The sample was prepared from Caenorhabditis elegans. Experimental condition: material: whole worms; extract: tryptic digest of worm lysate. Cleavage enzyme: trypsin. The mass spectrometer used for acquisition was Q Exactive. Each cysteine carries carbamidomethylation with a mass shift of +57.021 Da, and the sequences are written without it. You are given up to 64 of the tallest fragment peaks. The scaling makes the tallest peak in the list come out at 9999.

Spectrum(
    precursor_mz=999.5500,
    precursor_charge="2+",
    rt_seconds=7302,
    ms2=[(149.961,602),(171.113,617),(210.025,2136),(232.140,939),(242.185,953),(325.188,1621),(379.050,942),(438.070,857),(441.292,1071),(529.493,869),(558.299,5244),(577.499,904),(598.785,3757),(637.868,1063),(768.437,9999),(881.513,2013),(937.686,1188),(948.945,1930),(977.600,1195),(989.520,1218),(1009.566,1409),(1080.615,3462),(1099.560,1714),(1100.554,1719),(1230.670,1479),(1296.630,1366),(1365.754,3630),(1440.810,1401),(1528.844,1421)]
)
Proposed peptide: LKDLYGDLAQIPIPTQGR
Chance of being right: 90%
Other candidates: none
PTMs: none; Molecular formula: C90H148N24O27; Calculated monoisotopic mass: 1997.0946 Da; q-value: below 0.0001; Order not fixed by the main ion series: L1-K2, D3-Y5, G6-L8, P12-I13, P14-Q16, G17-R18
Annotation:
232.140	y2
242.185	b2
558.299	y5
768.437	y7
881.513	y8
989.520	b9
1009.566	y9
1080.615	y10
1100.554	b10-NH3
1230.670	b11
1365.754	y13
1440.810	b13